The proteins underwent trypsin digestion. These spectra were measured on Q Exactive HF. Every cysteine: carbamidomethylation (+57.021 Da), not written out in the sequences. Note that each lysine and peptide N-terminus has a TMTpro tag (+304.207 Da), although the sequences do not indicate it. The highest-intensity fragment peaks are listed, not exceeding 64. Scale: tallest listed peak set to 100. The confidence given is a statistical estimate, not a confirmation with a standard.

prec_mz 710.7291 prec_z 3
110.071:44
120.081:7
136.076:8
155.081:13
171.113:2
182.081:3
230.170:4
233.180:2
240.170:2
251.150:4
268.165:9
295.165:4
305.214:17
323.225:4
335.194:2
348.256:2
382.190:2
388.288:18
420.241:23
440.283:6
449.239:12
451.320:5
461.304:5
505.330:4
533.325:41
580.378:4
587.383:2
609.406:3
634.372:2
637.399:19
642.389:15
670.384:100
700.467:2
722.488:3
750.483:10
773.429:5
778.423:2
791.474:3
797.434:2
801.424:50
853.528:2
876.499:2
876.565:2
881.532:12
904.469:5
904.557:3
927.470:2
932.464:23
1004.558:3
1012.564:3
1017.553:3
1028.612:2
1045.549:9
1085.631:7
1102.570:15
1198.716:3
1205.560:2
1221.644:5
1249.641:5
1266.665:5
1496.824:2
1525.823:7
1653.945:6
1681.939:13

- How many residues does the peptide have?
  Its length is 13 residues.

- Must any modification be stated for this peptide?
  No.

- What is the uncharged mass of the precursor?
  2129.165 Da, from (m/z − 1.00728) × 3.

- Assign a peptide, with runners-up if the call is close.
  DIHMMLGFKPGLY [very strong, 99%]

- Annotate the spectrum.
  670.384: b3 | 801.424: b4 | 110.071: immonium H | 533.325: b2 | 420.241: b1 | 932.464: b5 | 637.399: GFK internal | 305.214: whole tag | 1102.570: b7 | 642.389: a3 | 155.081: PG internal | 1681.939: b9 | 449.239: y4 | 750.483: LGFK internal | 1045.549: b6 | 268.165: PGL internal | 136.076: immonium Y | 1085.631: y7 | 120.081: immonium F | 1653.945: a9 | 773.429: a4 | 1249.641: b8 | 1221.644: a8 | 904.469: a5 | 580.378: FK internal | 505.330: a2 | 251.150: IH internal | 295.165: y2 | 1198.716: y8 | 1017.553: a6 | 182.081: y1 | 382.190: IHM internal | 171.113: LG internal | 587.383: KPG internal | 1028.612: y6 | 700.467: KPGL internal

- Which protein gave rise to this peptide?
  Sodium-dependent proline transporter (Slc6a7, P28573), residues 485 to 497.

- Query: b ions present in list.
  b1, b2, b3, b4, b5, b6, b7, b8 and b9.

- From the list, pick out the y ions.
  y1, y2, y4, y6, y7 and y8.

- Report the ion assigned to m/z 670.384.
  You are looking at b3 at m/z 670.384, which corresponds to the first 3 residues (DIH), charge 1+.